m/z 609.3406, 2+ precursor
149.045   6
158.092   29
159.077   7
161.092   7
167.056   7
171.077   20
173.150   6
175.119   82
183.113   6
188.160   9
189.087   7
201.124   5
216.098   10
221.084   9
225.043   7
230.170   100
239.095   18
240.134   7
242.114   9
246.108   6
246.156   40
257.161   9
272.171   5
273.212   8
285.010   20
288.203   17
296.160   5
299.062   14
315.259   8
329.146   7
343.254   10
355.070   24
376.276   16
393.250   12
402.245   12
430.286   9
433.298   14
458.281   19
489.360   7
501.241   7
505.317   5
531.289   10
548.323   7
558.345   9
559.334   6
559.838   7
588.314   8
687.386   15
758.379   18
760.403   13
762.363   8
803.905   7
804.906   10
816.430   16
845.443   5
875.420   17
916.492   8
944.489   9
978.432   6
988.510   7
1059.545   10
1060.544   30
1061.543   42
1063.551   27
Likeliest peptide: [+229.1629]-LSQEEQVR
Match confidence: 99%
Next best: none in contention
Molecular formula: C48[13C]4H89N14[15N]O18 | Precursor mass error: +4.3 ppm | Bond coverage: 7 of 7 | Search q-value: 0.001 | Protein's organism: Mus musculus | Observed mass: 1216.667 Da | Residues whose order the peaks leave open: none
Ions assigned: 158.09 y(1)-NH3; 175.12 y(1); 230.17 intact tag; 257.16 y(2)-NH3; 315.26 a(1); 343.25 b(1); 402.25 y(3); 430.29 b(2); 531.29 y(4); 558.35 b(3); 687.39 b(4); 816.43 b(5); 875.42 y(7); 916.49 a(6); 944.49 b(6)

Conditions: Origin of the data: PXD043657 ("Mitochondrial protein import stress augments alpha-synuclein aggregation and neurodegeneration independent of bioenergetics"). The sample material stems from Mus musculus. Mouse model of Parkinson disease expressing A53T alpha-synuclein was compared with the same model carrying a mild mitochondrial protein import clogger (Ant1 mutant). Detergent-insoluble fractions of spinal cord were analysed by TMT proteomics to find co-aggregating mitochondrial proteins. Recorded for this sample: material: spinal cord, Triton X-100 insoluble fraction; extract: 0.5% Triton X-100 insoluble fraction. The digestion used trypsin. Source instrument: Orbitrap Fusion Lumos.